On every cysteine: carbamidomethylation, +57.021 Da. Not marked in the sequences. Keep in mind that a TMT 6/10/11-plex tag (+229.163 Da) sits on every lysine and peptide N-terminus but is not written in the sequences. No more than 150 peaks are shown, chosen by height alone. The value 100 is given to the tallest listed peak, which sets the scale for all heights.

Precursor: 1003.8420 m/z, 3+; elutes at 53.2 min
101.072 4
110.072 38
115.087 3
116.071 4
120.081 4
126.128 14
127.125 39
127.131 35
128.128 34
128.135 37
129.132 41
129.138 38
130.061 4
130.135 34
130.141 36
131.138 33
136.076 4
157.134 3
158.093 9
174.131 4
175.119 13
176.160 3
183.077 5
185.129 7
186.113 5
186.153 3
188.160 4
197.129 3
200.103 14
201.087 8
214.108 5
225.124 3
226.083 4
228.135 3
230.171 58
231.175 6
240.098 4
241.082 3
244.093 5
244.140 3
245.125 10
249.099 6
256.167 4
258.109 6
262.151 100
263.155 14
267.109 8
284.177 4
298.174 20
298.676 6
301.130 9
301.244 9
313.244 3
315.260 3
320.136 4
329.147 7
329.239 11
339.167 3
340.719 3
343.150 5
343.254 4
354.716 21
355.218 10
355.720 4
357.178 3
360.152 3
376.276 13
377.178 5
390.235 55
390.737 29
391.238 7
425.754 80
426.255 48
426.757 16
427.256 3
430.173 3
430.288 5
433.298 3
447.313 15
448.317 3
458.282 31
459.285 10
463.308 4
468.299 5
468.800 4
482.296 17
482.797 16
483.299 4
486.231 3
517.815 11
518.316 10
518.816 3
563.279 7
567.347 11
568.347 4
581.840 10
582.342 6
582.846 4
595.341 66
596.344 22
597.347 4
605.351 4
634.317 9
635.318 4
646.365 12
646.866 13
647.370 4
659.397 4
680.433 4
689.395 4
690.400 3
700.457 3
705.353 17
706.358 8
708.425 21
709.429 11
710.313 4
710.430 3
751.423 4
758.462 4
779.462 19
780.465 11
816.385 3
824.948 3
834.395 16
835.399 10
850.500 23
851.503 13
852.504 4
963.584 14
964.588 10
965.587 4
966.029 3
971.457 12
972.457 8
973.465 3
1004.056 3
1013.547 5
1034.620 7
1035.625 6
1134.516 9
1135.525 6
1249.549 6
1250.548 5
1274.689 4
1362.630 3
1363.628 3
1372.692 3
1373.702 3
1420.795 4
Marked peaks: 262.151 (y2) | 425.754 (b6 2+) | 595.341 (b3) | 230.171 (cleaved tag) | 390.235 (b5 2+) | 426.255 (b6 2+ 13C) | 129.132 (reporter) | 127.125 (reporter) | 129.138 (reporter) | 110.072 (Imm-H) | 128.135 (reporter) | 130.141 (reporter) | 127.131 (reporter) | 128.128 (reporter) | 130.135 (reporter) | 131.138 (reporter) | 458.282 (b2) | 390.737 (b5 2+ 13C) | 850.500 (b6) | 596.344 (b3 13C) | 354.716 (b4 2+) | 708.425 (b4) | 298.174 (b3 2+) | 779.462 (b5) | 482.296 (b7 2+) | 705.353 (y7) | 834.395 (y8) | 482.797 (b7 2+ 13C) | 426.757 (b6 2+ 13C2) | 263.155 (y2 13C) | 200.103 (AQ internal) | 126.128 (reporter) | 963.584 (b7) | 175.119 (y1) | 646.866 (b10 2+ 13C) | 851.503 (b6 13C) | 646.365 (b10 2+) | 971.457 (y9) | 517.815 (b8 2+) | 780.465 (b5 13C) | 709.429 (b4 13C) | 567.347 (a3) | 329.239 (b1) | 355.218 (b4 2+ 13C) | 518.316 (b8 2+ 13C) | 964.588 (b7 13C) | 459.285 (b2 13C) | 245.125 (y2-NH3) | 835.399 (y8 13C) | 581.840 (b9 2+) | 301.130 (YH internal) | 1134.516 (y10) | 301.244 (a1) | 634.317 (y6) | 158.093 (y1-NH3) | 267.109 (EH internal) | 201.087 (EA internal) | 972.457 (y9 13C) | 706.358 (y7 13C) | 1034.620 (b8) | 563.279 (y5) | 185.129 (IA internal) | 391.238 (b5 2+ 13C2) | 329.147 (AQE internal) | 298.676 (b3 2+ 13C) | 582.342 (b9 2+ 13C) | 258.109 (QE internal) | 1135.525 (y10 13C) | 1035.625 (b8 13C) | 249.099 (EH-H2O internal) | 1249.549 (y11) | 231.175 (cleaved tag 13C) | 430.288 (a2) | 377.178 (y3) | 1250.548 (y11 13C) | 244.093 (NE internal) | 183.077 (EA-H2O internal) | 597.347 (b3 13C2) | 852.504 (b6 13C2) | 256.167 (IAA internal) | 136.076 (Imm-Y) | 240.098 (QE-H2O internal) | 226.083 (NE-H2O internal) | 647.370 (b10 2+ 13C2) | 568.347 (a3 13C) | 680.433 (a4) | 483.299 (b7 2+ 13C2) | 355.720 (b4 2+ 13C2) | 635.318 (y6 13C) | 582.846 (b9 2+ 13C2) | 101.072 (Imm-Q) | 965.587 (b7 13C2) | 1274.689 (b10-NH3) | 244.140 (y2-H2O) | 427.256 (b6 2+ 13C3) | 339.167 (ELN-H2O internal) | 486.231 (y9 2+) | 973.465 (y9 13C2) | 518.816 (b8 2+ 13C2) | 430.173 (YHE internal) | 360.152 (y3-NH3) | 357.178 (ELN internal) | 816.385 (y8-H2O) | 228.135 (LN internal) | 1362.630 (y12) | 157.134 (IA-CO internal) | 710.430 (b4 13C2) | 1363.628 (y12 13C)
Rank 1: VEHIAALAQELNELDYHEAASVN[Deamidated]SR
Conf.: 99%
Close rivals: none close
Mass error: -0.0 ppm | Matched intensity: 90% | Backbone bonds with an ion: 21 of 24 | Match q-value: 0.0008 | From protein: Alpha-actinin-3 (Actn3, O88990) | Position in protein: 464-488 | Stretches of unproven order: L11-E13, S21-V22

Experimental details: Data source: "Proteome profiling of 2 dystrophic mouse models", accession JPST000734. The origin of the sample is Mus musculus. The sample: strain: C57BL/6 background; material: tibialis anterior muscle; health: mixed: healthy and Duchenne muscular dystrophy models; multiplexed genotypes: wild type, mdx, mdx52 (3 mice each); fraction: IEF fraction 36. The enzyme used for digestion was trypsin. Instrument: Q Exactive; fragmentation: HCD.